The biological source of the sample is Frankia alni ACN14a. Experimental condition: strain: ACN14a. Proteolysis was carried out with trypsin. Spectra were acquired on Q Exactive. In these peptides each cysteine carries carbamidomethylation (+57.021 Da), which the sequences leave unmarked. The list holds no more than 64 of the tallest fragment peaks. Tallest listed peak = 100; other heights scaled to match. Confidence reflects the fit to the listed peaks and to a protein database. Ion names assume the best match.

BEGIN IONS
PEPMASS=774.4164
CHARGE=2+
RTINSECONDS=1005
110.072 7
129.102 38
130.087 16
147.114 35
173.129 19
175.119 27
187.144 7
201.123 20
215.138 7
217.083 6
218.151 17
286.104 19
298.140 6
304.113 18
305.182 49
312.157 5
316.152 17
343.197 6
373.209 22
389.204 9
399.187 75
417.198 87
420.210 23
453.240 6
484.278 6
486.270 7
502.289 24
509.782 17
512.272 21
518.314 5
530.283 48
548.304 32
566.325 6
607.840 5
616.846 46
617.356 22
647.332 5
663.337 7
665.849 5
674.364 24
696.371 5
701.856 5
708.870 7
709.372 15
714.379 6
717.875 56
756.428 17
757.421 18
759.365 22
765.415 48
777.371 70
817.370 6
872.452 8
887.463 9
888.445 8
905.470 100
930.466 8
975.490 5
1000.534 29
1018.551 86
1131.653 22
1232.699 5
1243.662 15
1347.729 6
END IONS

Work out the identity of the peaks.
[(129.102, "y(1)-H2O"), (130.087, "y(1)-NH3"), (147.114, "y(1)"), (173.129, "a(2)"), (187.144, "TI-CO internal"), (201.123, "b(2)"), (215.138, "TI internal"), (217.083, "DT internal"), (218.151, "y(2)"), (286.104, "SDT-H2O internal"), (298.140, "b(3)-H2O"), (304.113, "SDT internal"), (305.182, "y(3)"), (316.152, "b(3)"), (389.204, "a(4)"), (399.187, "b(4)-H2O"), (417.198, "b(4)"), (420.210, "y(4)"), (453.240, "y(8)^2"), (486.270, "KNDK internal"), (502.289, "a(5)"), (509.782, "y(9)^2"), (512.272, "b(5)-H2O"), (530.283, "b(5)"), (548.304, "y(5)"), (566.325, "y(10)^2"), (607.840, "y(11)-H2O^2"), (616.846, "y(11)^2"), (663.337, "y(6)"), (665.849, "b(12)^2"), (674.364, "y(12)^2"), (708.870, "y(13)-H2O^2"), (709.372, "y(13)-NH3^2"), (717.875, "y(13)^2"), (759.365, "y(7)-H2O"), (765.415, "prec-H2O^2"), (777.371, "y(7)"), (887.463, "y(8)-H2O"), (888.445, "y(8)-NH3"), (905.470, "y(8)"), (1000.534, "b(9)"), (1018.551, "y(9)"), (1131.653, "y(10)"), (1232.699, "y(11)"), (1243.662, "b(11)"), (1347.729, "y(12)")]

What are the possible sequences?
ISDTIIKNDKDSAK
Reliability: confident, 99%

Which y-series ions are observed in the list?
y1, y2, y3, y4, y5, y6, y7, y8, y9, y10, y11, y12 and y13.

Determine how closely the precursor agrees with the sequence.
The theoretical m/z is 774.4174, which gives an error of -1.3 ppm.